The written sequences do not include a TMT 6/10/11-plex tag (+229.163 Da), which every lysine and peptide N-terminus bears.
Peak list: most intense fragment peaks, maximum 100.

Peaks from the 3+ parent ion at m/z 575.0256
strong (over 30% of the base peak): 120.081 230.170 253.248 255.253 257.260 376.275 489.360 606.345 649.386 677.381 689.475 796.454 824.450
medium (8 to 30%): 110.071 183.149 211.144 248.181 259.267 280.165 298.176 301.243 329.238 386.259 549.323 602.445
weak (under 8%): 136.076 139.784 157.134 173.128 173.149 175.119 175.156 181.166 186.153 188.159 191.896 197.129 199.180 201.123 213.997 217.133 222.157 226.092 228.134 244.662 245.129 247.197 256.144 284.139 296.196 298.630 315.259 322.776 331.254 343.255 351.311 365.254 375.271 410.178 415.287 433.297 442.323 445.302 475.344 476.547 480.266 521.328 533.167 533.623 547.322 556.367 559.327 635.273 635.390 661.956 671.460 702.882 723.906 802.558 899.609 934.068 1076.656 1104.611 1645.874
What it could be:
#1 VGYGAFPLSLIK | 0.99
Modifications: only the fixed ones; Monoisotopic mass: 1722.0486 Da; Precursor error: +3.7 ppm; Cleavages seen: 11 of 11; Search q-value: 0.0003
Fragment ions: y_1 = 376.275, y_2 = 489.360, y_3 = 602.445, y_4 = 689.475, y_5 = 802.558, y_6 = 899.609, b_1 = 329.238, b_2 = 386.259, b_3 = 549.323, b_4 = 606.345, b_5 = 677.381, b_6 = 824.450, y_4-H2O = 671.460, a_1 = 301.243, a_3 = 521.328, a_5 = 649.386, a_6 = 796.454, LS-CO internal = 173.128, PL-CO internal = 183.149, LS internal = 201.123, PL internal = 211.144, FP-CO internal = 217.133, FP internal = 245.129, PLS-H2O internal = 280.165, PLS internal = 298.176, immonium F = 120.081, immonium Y = 136.076, tag ion = 230.170

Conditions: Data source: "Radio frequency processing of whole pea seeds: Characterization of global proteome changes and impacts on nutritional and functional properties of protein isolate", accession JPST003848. This one is from Lathyrus oleraceus subsp. oleraceus. The sample: material: seed protein isolate. Peptides were produced with trypsin as the protease. The instrument used was Q Exactive.